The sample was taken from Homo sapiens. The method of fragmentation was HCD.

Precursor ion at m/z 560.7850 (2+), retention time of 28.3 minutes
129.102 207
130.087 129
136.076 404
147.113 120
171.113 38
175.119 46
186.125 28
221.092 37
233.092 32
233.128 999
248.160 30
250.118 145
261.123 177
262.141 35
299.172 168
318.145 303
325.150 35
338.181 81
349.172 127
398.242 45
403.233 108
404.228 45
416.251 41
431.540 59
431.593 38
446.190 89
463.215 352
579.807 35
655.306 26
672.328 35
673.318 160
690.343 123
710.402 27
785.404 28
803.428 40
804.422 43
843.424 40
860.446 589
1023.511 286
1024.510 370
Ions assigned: 147.113 y1 +K, 262.141 y2 +D, 349.172 y3 +S, 463.215 y4 +N, 690.343 y6 +QV, 803.428 y7 +L, 860.446 y8 +G, 1023.511 y9 +Y, 261.123 b2 +PY, 318.145 b3 +G, 129.102 y1-H2O, 130.087 y1-NH3, 446.190 y4-NH3, 672.328 y6-H2O, 673.318 y6-NH3, 843.424 y8-NH3, 233.128 a2, 171.113 int GL, 221.092 int YG, 299.172 int GLQ, 398.242 int GLQV, 136.076 imm(Y)
Likeliest peptide: PYGLQVNSDK, 0.99
Mods: none; Chemical formula: C49H77N13O17; Monoisotopic mass: 1119.5560 Da; Precursor mass error: -0.5 ppm; Protein match: HEPACAM family member 2 (HEPACAM2, A8MVW5); Location: 241-250; Species: Homo sapiens; Residues the ladder does not order: Q5-V6